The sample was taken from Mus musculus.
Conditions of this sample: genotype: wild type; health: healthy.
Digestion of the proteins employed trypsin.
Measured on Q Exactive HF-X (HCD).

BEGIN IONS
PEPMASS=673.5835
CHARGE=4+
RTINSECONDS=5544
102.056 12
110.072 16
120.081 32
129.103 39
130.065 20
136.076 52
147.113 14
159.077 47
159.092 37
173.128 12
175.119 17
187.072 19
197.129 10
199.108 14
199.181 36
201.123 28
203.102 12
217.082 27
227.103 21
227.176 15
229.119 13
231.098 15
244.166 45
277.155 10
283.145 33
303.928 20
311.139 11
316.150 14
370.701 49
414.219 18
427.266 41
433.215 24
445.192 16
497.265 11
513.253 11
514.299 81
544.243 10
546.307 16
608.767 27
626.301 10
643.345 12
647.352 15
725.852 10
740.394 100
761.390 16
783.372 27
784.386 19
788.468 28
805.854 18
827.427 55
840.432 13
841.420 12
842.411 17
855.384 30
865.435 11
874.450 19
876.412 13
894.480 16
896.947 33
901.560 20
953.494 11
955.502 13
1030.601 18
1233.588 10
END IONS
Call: DAPVLHIC[Carbamidomethyl]ESKAEDWLSPEPLER (prob. 0.90)
Modified residues: carbamidomethylation on C8 | Error: +1.4 ppm | Intensity explained: 36% | Bond coverage: 9 of 22 | Source protein: Supervillin (Svil, Q8K4L3) | Observed mass: 2690.305 Da | Residues whose order the peaks leave open: D1-A2, P3-E13, P20-E22
Matched peaks: 102.056 Imm-E | 110.072 Imm-H | 159.077 a2 | 159.092 Imm-W | 175.119 y1 | 187.072 b2 | 370.701 y6^2 | 414.219 y7^2 | 514.299 y4 | 544.243 int EDWL | 643.345 y5 | 725.852 b13^2 | 740.394 y6 | 783.372 b14^2 | 827.427 y7 | 876.412 b15^2 | 1233.588 b11-NH3